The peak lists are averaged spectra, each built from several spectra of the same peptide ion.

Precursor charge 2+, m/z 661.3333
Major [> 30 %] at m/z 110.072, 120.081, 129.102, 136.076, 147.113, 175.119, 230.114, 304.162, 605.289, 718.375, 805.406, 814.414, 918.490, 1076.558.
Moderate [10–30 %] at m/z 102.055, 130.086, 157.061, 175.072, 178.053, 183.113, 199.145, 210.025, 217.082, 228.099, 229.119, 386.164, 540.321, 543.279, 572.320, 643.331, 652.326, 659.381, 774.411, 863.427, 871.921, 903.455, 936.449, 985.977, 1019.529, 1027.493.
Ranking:
1) SSAGTLSLSVDER - 99%
Elemental formula: C53H92N16O23; Matched intensity: 45%; Residues whose order the peaks leave open: S9-D11
Peaks accounted for: 102.055 imm. E, 157.061 b2-H2O, 175.072 b2, 175.119 y1, 228.099 b3-H2O, 230.114 internal-AGT, 304.162 y2, 386.164 b5-H2O, 605.289 y5, 652.326 p-H2O²⁺, 718.375 y6, 805.406 y7, 918.490 y8, 1019.529 y9, 1076.558 y10

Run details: Organism of origin: Escherichia coli. Frag. method: HCD.